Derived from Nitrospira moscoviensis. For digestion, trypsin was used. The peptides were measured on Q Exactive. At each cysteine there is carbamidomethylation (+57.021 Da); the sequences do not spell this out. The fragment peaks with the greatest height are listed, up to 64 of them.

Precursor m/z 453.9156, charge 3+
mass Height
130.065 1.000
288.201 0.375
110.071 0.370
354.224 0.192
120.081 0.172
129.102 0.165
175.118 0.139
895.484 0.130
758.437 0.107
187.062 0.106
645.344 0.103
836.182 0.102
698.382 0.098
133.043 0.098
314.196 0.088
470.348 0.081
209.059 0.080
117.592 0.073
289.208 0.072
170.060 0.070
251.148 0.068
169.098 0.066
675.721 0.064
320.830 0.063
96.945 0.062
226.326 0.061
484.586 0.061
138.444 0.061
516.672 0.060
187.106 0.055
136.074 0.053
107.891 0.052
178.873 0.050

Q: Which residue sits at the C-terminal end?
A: Residue: arginine (R).

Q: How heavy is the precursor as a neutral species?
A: With 1.00728 as the proton mass, (m/z − 1.00728) × 3 = 1358.725 Da.

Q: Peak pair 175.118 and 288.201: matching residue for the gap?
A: Measured gap 113.083 versus residue mass 113.084: a match to leucine or isoleucine (L/I).

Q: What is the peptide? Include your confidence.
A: VDLHHLLEDLR (0.99)

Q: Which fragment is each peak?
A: 110.07 (H immonium) | 175.12 (y1) | 187.11 (a2) | 288.20 (y2) | 645.34 (y5) | 758.44 (y6) | 895.48 (y7)